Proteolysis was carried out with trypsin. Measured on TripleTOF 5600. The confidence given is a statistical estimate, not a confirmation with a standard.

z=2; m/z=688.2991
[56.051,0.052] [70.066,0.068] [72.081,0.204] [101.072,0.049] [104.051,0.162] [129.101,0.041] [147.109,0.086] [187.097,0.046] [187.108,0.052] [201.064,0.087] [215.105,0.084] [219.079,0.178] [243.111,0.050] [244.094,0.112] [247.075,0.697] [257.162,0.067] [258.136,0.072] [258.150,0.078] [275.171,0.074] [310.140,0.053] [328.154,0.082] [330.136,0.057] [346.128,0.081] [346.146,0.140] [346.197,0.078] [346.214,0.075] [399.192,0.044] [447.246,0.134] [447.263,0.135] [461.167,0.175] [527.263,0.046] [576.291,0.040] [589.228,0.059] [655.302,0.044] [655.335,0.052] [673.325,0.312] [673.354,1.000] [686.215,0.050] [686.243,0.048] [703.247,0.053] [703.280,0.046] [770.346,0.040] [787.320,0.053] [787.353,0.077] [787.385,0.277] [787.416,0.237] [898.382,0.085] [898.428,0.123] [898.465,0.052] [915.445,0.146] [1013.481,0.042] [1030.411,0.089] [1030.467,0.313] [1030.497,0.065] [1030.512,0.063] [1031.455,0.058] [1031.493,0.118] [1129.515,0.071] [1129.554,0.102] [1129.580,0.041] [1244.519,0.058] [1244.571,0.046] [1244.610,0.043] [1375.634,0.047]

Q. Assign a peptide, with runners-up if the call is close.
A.
- MDVDQNPETAQK (99%)

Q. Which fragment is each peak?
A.
  673.354 y6
  247.075 b2
  1030.467 y9
  787.385 y7
  72.081 imm V
  219.079 a2
  461.167 b4
  104.051 imm M
  915.445 y8
  346.146 b3
  447.263 y4
  898.428 y8-NH3
  244.094 int DQ
  1129.554 y10
  1030.411 b9
  147.109 y1
  215.105 int DV
  328.154 int PET
  258.150 y2-NH3
  346.214 y3
  275.171 y2
  70.066 imm P
  257.162 y2-H2O
  589.228 b5
  1031.455 y9 isotope
  310.140 int PET-H2O
  187.108 int DV-CO
  655.335 y6-H2O
  243.111 int QN
  101.072 imm Q
  686.243 b6-NH3
  1244.571 y11
  703.280 b6
  399.192 int PETA
  1013.481 y9-NH3
  129.101 y1-H2O
  576.291 y5
  770.346 y7-NH3

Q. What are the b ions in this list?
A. b2, b3, b4, b5, b6 and b9.